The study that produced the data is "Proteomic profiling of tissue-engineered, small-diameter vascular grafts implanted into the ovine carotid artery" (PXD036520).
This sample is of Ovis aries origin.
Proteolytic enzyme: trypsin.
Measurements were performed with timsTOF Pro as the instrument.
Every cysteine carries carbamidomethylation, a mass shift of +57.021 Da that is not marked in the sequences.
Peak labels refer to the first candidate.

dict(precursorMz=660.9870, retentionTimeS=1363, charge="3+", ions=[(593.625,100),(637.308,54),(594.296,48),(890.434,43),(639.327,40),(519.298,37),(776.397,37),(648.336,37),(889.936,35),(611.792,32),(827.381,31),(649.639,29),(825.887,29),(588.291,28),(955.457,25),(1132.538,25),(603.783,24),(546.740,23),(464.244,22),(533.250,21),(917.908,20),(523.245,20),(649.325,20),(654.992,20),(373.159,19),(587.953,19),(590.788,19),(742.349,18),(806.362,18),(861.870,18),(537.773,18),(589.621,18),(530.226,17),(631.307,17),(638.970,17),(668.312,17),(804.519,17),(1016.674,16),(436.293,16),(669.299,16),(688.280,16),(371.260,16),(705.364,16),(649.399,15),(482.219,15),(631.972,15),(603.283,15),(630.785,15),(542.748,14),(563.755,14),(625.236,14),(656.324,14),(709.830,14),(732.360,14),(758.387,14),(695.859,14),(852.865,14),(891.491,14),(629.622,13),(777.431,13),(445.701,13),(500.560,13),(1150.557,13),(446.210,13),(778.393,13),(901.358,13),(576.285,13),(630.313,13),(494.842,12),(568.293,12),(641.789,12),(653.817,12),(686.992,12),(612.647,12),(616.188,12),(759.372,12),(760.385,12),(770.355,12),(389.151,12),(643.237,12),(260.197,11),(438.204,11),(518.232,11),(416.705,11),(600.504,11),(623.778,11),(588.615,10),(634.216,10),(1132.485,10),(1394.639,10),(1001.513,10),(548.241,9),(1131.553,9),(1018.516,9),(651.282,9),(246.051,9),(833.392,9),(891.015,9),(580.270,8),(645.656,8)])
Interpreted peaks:
mz,ion
260.197,y2
519.298,y4
648.336,y5
776.397,y6
1018.516,y8
639.327,y10++
825.887,y13++
889.936,y14++
593.625,y14+++
955.457,y15++
637.308,y15+++
446.210,b4
416.705,b7++
482.219,b8++
546.740,b9++
603.283,b10++
917.908,b15++
631.307,y5-NH3
758.387,y6-H2O
759.372,y6-NH3
1001.513,y8-NH3
1131.553,y9-H2O
1132.538,y9-NH3
852.865,b14-NH3++
654.992,precursor-H2O+++
389.151,int. QEM
518.232,int. EEKM
890.434,y14++ isotope
Peptide: AMKDEEKMELQEMQLK
Conf.: toss-up, 50%
Runners-up: AMKDEEKMEIQEMQLK (toss-up, 50%)
I/L variants: identical fragment masses.
Measured neutral mass: 1979.939 Da